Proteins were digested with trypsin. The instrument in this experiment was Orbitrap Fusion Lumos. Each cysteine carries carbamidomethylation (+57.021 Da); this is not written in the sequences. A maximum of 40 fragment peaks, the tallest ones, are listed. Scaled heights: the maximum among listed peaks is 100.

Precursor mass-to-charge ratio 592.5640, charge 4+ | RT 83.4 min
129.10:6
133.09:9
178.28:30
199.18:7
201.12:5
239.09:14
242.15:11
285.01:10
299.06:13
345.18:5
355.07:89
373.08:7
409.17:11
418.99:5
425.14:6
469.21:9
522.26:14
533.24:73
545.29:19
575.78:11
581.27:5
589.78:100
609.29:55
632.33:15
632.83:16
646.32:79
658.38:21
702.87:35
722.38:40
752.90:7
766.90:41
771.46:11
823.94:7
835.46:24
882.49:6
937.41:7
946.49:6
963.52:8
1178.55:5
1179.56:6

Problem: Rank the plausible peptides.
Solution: HGDDLRQDQLILQIISLM[Oxidation]DK (firm, 99%)

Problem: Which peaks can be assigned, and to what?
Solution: y(3) (409.17), y(4) (522.26), y(5) (609.29), y(6) (722.38), y(7) (835.46), y(8) (963.52), b(4) (425.14), b(8) (937.41), b(8)++ (469.21), b(9)++ (533.24), b(10) (1178.55), b(10)++ (589.78), b(11)++ (646.32), b(12)++ (702.87), b(13)++ (766.90), y(1)-H2O (129.10), y(3)-CH4SO (345.18), y(5)-CH4SO (545.29), y(6)-CH4SO (658.38), y(7)-CH4SO (771.46), y(8)-NH3 (946.49), b(10)-NH3++ (581.27), internal IS (201.12), internal QL (242.15), b(10) isotope (1179.56)